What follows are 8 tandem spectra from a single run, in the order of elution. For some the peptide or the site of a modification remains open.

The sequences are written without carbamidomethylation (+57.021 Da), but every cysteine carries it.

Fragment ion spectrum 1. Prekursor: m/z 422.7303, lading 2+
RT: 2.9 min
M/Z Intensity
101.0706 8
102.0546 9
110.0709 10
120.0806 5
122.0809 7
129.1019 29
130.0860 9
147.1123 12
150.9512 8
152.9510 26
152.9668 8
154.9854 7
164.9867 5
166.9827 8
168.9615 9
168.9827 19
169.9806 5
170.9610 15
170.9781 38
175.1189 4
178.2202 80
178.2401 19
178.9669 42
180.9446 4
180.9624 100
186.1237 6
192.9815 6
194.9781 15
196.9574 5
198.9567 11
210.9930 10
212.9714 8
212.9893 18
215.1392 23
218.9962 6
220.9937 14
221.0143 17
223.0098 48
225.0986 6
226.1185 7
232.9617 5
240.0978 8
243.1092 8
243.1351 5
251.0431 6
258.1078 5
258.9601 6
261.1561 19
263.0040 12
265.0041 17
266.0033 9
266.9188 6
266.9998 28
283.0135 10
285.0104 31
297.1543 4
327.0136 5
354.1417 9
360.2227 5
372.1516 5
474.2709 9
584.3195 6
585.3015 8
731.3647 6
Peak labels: y1 +K = 147.11 | y2 +N = 261.16 | y3 +V = 360.22 | y4 +N = 474.27 | y6 +EQ = 731.36 | b2 +LE = 243.14 | y1-H2O = 129.10 | y1-NH3 = 130.09 | y5-NH3 = 585.30 | a2 = 215.14 | imm Q = 101.07 | imm E = 102.05
Leading candidate: LEQNVNK 90%
PTMs: none | Explained intensity: 16%

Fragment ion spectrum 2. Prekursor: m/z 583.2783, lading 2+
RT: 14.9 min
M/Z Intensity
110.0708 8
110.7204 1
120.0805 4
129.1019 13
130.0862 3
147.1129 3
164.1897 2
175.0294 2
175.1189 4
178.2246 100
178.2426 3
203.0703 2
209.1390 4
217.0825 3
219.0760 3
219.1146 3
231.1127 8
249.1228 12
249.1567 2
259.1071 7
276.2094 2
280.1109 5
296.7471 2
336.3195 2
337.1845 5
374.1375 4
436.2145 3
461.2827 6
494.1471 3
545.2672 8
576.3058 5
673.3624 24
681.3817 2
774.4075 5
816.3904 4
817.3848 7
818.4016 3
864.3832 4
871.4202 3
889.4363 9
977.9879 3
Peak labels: y1 +K = 147.11 | y4 +SAR = 461.28 | y5 +D = 576.31 | y6 +P = 673.36 | y6²⁺ = 337.18 | y7 +T = 774.41 | y8 +D = 889.44 | y1-H2O = 129.10 | y1-NH3 = 130.09 | y8-H2O = 871.42 | y8-H2O²⁺ = 436.21 | b2-H2O = 259.11 | b3-H2O = 374.14 | a2 = 249.12 | imm F = 120.08
Leading candidate: EFDTPDSARK 99%
PTMs: none | Explained intensity: 36%

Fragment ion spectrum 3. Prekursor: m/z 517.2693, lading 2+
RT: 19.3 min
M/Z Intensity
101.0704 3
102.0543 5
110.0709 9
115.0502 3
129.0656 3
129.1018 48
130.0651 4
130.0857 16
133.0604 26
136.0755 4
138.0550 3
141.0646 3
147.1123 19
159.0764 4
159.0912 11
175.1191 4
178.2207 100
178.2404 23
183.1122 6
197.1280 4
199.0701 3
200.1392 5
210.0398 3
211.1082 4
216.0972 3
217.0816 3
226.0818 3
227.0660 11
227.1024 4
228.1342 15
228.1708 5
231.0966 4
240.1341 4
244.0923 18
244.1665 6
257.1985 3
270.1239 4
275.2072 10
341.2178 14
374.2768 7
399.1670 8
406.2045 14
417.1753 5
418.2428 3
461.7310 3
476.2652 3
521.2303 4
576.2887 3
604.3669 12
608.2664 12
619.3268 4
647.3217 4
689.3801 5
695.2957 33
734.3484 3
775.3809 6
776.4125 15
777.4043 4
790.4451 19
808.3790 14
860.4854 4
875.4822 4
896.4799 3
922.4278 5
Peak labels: y1 +K = 147.11 | y2 +K = 275.21 | y3 +V = 374.28 | y5 +TE = 604.37 | y6 +W = 790.45 | b2 +DQ = 244.09 | y1-H2O = 129.10 | y1-NH3 = 130.09 | y2-H2O = 257.20 | b2-H2O = 226.08 | b2-NH3 = 227.07 | a2 = 216.10 | internal-WTE-H2O = 399.17 | internal-WTE = 417.18 | imm Q = 101.07 | imm E = 102.05 | imm W = 159.09
Leading candidate: DQWTEVKK 85%
PTMs: none | Explained intensity: 33%
Likely co-fragmented peptide: LNISSDSSGR (2+, m/z 518.26): y1 = 175.12 | b2 = 228.13 | b3 = 341.22 | y4 = 406.20 | y5 = 521.23 | y6 = 608.27 | y7 = 695.30 | y8 = 808.38

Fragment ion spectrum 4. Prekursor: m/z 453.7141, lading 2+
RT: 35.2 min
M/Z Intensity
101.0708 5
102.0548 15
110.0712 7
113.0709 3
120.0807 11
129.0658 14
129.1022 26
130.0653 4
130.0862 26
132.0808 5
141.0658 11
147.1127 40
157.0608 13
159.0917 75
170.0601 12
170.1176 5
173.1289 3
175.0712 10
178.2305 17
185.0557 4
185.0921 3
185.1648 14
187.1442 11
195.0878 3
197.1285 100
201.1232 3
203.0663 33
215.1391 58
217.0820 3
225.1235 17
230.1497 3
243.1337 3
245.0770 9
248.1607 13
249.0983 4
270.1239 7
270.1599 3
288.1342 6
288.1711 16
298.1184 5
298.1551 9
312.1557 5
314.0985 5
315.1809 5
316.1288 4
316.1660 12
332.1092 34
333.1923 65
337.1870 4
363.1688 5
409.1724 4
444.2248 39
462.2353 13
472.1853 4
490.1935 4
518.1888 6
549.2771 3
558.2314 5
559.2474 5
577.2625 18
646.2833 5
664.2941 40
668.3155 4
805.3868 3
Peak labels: y1 +K = 147.11 | y2 +W = 333.19 | y3 +E = 462.24 | y4 +D = 577.26 | y5 +S = 664.29 | b2 +EL = 243.13 | y1-H2O = 129.10 | y1-NH3 = 130.09 | y2-H2O = 315.18 | y2-NH3 = 316.17 | y3-H2O = 444.22 | y4-H2O = 559.25 | y5-H2O = 646.28 | b2-H2O = 225.12 | b3-H2O = 312.16 | a1 = 102.05 | a2 = 215.14 | internal-LS-CO = 173.13 | internal-SD-CO = 175.07 | internal-SD-H2O = 185.06 | internal-LS = 201.12 | internal-SD = 203.07 | internal-DE-CO = 217.08 | internal-DE = 245.08 | internal-EW-CO = 288.13 | internal-EW-H2O = 298.12 | internal-SDE-H2O = 314.10 | internal-EW = 316.13 | internal-SDE = 332.11 | internal-SDEW = 518.19 | imm W = 159.09
Leading candidate: ELSDEWK 90%
PTMs: none | Explained intensity: 64%

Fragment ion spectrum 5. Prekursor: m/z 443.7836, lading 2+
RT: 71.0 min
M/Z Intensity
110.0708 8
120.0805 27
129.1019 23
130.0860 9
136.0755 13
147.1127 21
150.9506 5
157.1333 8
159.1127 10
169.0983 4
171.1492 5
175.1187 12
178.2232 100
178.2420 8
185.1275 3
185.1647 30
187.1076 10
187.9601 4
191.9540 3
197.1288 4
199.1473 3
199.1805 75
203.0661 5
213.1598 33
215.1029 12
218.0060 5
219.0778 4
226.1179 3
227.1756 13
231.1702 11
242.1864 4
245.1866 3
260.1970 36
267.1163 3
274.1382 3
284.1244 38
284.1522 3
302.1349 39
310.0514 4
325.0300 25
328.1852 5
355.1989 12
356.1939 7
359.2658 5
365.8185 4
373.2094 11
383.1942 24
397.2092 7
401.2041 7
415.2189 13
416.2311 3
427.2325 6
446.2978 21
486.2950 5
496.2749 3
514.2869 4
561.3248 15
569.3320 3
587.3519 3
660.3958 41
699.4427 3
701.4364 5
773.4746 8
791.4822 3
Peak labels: y1 +K = 147.11 | y2 +L = 260.20 | y3 +V = 359.27 | y4 +S = 446.30 | y5 +D = 561.32 | y6 +V = 660.40 | y7 +I = 773.47 | b2 +LI = 227.18 | y1-H2O = 129.10 | y1-NH3 = 130.09 | y2-H2O = 242.19 | a2 = 199.18 | internal-VDS-H2O = 284.12 | internal-VDS = 302.13 | internal-IVD = 328.19 | internal-VDSV = 401.20 | internal-IVDS = 415.22
Leading candidate: LIVDSVLK 99%
PTMs: none | Explained intensity: 44%

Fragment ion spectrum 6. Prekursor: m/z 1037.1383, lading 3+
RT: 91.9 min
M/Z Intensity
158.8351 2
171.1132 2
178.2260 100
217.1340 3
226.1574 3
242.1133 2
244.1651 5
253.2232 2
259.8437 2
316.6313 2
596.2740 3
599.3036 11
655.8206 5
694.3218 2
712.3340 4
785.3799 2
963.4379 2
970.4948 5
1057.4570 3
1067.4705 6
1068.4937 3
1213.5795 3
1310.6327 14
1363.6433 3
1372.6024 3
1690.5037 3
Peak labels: y2 +PK = 244.17 | y5 +PEE = 599.30 | y6 +W = 785.38 | y8 +GK = 970.49 | y11 +GGE = 1213.58 | y12 +P = 1310.63 | y12²⁺ = 655.82 | b3 +SGP = 242.11
Leading candidate: SGPFSSDDSFGSSGVAGSGLPGGEGKWPEEPK 60%

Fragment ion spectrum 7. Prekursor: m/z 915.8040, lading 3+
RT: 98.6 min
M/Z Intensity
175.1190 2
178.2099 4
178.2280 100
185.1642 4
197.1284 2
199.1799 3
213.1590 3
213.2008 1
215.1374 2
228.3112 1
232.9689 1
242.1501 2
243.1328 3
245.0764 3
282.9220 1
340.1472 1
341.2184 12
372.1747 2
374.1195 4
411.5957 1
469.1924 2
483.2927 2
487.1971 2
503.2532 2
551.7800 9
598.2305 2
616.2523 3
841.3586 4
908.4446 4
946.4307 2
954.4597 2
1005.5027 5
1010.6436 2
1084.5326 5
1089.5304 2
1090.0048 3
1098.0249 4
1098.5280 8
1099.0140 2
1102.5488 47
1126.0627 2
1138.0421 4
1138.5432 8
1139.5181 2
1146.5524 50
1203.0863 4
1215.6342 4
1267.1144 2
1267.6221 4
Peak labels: y1 +R = 175.12 | y7 = 841.36 | y8 +L = 954.46 | y19²⁺ = 1098.02 | y20²⁺ +P = 1146.55 | y21²⁺ +I = 1203.09 | y22²⁺ +Q = 1267.11 | b2 +VI = 213.16 | b3 +Q = 341.22 | y19-NH3²⁺ = 1089.53 | y20-NH3²⁺ = 1138.04 | a2 = 185.16 | y19²⁺ M+1 = 1098.53 | y20-NH3²⁺ M+1 = 1138.54 | y22²⁺ M+1 = 1267.62
Leading candidate: VIQIPPPRPLCASQYALANYACSR 90%
PTMs: only the fixed ones | Explained intensity: 33%

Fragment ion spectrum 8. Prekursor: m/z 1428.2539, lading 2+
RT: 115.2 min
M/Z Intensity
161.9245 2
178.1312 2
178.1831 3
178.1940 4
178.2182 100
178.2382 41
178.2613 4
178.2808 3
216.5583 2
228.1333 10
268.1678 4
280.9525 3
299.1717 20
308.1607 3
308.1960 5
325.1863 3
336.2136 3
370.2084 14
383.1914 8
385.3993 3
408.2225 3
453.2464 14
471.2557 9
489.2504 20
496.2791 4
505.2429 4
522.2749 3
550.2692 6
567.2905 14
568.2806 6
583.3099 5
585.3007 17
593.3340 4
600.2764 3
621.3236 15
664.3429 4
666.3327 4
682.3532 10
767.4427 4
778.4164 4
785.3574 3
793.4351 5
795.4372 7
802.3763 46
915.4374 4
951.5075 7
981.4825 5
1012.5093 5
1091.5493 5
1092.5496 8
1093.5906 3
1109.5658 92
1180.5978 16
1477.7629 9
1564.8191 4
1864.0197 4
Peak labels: nothing assigned
Leading candidate: no peptide assigned

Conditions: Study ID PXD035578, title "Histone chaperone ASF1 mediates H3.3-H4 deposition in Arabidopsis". The sample was sourced from Arabidopsis thaliana. The study asks whether the Arabidopsis histone chaperone ASF1 works with the HIRA (H3.3) or CAF-1 (H3.1) deposition pathway. Immunoprecipitation-mass spectrometry of tagged ASF1A and ASF1B from inflorescences identified interacting proteins, alongside genetic, chromatin and transcriptomic analyses of asf1 mutants. Recorded for this sample: strain: Col-0; method: IP-MS, 140 min gradient, Orbitrap. Digested with trypsin. Fragmentation method: HCD.